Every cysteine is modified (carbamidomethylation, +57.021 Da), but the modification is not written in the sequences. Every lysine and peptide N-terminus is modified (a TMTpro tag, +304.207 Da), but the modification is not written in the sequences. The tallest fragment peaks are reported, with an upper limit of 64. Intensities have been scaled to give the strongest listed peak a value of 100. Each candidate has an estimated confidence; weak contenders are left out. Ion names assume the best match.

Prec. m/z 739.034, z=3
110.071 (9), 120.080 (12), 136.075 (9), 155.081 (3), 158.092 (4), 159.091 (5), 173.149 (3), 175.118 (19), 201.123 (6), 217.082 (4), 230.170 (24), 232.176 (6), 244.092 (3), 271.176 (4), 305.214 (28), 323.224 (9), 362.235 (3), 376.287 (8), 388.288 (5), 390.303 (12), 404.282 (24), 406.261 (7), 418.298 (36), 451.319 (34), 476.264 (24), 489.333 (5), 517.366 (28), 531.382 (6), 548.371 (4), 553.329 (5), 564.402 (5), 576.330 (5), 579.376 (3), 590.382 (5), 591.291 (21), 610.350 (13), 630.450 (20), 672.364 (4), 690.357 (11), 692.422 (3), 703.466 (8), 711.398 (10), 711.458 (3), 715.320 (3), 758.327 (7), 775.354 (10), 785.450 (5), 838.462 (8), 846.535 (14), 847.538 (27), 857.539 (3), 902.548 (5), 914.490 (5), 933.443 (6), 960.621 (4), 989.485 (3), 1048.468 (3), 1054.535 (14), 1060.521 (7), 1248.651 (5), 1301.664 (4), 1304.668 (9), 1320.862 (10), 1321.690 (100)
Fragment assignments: 175.118 -> y1+ +R | 476.264 -> y4+ +GML | 591.291 -> y5+ +N[Deamidated] | 690.357 -> y6+ +V | 933.443 -> y8+ +NE | 1048.468 -> y9+ +D | 406.261 -> b1+ +T | 553.329 -> b2+ +F | 610.350 -> b3+ +G | 838.462 -> b5+ +EV | 1054.535 -> b7+ +TD | 158.092 -> y1-NH3+ | 271.176 -> y2-NH3+ | 120.080 -> imm. F | 305.214 -> tag ion
Proposed sequence: TFGEVTDLDNEVN[Deamidated]GMLR
Conf.: secure, 99%
Modifications: deamidation on N13
Theoretical neutral mass: 2214.0799 Da
Matched intensity: 25%
Bonds covered: 11 of 16
Protein: Laminin subunit gamma-1 (Lamc1, P02468)
Protein positions: 1448-1464
Organism: Mus musculus
Observed mass: 2214.080 Da

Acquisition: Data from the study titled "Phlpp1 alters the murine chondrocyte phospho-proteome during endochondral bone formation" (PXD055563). The sample was taken from Mus musculus. Sample conditions: material: chondrocytes; extract: total protein (unenriched); fraction: 03. Proteins were cut into peptides with trypsin. What were the spectra measured on? Orbitrap Fusion Lumos.